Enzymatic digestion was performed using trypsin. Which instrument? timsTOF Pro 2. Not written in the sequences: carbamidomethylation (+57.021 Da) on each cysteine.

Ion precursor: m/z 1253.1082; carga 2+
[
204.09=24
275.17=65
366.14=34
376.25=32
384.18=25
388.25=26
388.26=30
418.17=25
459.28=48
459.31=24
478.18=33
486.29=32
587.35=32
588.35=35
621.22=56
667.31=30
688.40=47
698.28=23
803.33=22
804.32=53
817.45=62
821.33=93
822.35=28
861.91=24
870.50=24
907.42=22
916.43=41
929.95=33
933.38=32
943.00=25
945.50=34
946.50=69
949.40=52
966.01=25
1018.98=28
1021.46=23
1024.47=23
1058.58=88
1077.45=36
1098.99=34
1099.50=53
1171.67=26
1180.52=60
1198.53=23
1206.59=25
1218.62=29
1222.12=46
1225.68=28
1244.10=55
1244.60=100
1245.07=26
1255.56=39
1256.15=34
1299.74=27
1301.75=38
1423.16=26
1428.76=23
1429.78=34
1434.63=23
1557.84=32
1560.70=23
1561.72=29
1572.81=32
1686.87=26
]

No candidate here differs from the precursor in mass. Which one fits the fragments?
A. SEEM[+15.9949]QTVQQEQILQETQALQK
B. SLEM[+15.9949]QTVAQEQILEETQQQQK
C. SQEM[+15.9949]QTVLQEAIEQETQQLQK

SEEM[+15.9949]QTVQQEQILQETQALQK (A). Compare the matched b and y ions: 17 for A, 1 for B and 3 for C.

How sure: 99%
Annotation:
275.17  y2
388.25  y3
459.28  y4
587.35  y5
688.40  y6
817.45  y7
945.50  y8
1058.58  y9
1171.67  y10
1299.74  y11
1428.76  y12
943.00  y16 2+
621.22  b5
821.33  b7
949.40  b8
1077.45  b9
1560.70  b13
803.33  b7-H2O
804.32  b7-NH3
1244.10  parent-H2O 2+
1244.60  parent-NH3 2+